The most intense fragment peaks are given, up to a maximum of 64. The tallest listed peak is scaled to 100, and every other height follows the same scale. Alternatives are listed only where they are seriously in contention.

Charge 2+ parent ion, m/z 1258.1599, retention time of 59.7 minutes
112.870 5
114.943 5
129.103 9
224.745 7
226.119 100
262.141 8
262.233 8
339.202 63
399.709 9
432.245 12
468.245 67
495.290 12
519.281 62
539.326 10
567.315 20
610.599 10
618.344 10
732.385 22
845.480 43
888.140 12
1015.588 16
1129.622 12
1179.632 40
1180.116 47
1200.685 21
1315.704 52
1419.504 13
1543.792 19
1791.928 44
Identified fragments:
262.141  y2 +DK
432.245  y4 +AV
519.281  y5 +S
618.344  y6 +V
732.385  y7 +N
845.480  y8 +L
1015.588  y10 +GI
1129.622  y11 +N
1315.704  y13 +DA
1543.792  y15 +DI
1791.928  y17 +TF
1179.632  y22^2
495.290  b5
129.103  a2
226.119  PQ internal
339.202  PQI internal
468.245  PQIE internal
567.315  PQIEV internal
Sequences that fit: {"GVPQIEVTFDIDANGILNVSAVDK at M+1": "90%"}
Modified residues: none | Formula: C111H180N28O38 | Theoretical neutral mass: 2513.3013 Da | Intensity explained: 81% | Bonds covered: 13 of 23 | Protein: Heat shock cognate 71 kDa protein (HSPA8, P11142) | Species: Homo sapiens | Order not fixed by the main ion series: G1-V2, P3-I5, E6-V7, T8-F9, D10-I11, D12-A13, G15-I16, A21-V22, D23-K24

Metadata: Species: Homo sapiens. For digestion, trypsin was used. Fragmented by HCD.